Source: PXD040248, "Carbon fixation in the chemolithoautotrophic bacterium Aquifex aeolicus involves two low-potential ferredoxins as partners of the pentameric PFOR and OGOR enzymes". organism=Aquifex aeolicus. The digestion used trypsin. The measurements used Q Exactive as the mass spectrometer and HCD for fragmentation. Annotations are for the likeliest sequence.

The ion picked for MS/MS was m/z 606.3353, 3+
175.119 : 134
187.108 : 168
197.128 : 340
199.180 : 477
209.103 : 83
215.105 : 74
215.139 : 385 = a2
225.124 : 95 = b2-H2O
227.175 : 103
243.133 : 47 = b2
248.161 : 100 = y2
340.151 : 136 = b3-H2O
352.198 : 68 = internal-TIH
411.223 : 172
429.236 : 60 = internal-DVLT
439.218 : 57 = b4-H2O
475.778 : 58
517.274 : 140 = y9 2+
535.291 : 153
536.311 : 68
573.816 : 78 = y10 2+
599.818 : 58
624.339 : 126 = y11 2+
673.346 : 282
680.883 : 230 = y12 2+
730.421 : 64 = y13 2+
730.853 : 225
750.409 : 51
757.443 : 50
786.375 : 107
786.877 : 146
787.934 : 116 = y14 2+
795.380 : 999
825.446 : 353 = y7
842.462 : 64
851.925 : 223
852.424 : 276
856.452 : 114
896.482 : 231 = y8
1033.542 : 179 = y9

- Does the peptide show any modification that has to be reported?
  No, there is none to report.

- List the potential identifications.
  EIDVLTIHAPLTHETK - very likely

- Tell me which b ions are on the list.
  b2.